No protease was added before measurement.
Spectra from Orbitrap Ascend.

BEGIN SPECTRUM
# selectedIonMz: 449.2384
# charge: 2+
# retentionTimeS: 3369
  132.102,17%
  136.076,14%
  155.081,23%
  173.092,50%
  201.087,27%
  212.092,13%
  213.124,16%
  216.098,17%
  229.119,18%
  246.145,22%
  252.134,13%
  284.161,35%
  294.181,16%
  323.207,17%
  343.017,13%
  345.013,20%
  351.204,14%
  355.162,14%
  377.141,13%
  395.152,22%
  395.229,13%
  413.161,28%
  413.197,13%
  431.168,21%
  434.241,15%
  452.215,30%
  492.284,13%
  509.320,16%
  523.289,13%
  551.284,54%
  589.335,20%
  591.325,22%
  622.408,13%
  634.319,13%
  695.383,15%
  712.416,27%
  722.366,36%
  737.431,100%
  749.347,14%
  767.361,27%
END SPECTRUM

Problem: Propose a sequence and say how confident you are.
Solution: AEGPPVTNI
Match probability: 0.99

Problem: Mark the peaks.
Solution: 132.102 is y1, 173.092 is a2, 201.087 is b2, 229.119 is y2-NH3, 246.145 is y2, 252.134 is int GPP, 294.181 is int PPV, 351.204 is int GPPV, 355.162 is b4, 395.229 is int PPVT, 452.215 is b5, 523.289 is a6, 551.284 is b6, 634.319 is b7-H2O, 749.347 is b8-NH3

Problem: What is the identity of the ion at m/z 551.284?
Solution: m/z 551.284 is assigned as b6, that is, the first 6 residues (AEGPPV), charge 1+.

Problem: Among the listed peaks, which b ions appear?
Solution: b2, b4, b5 and b6.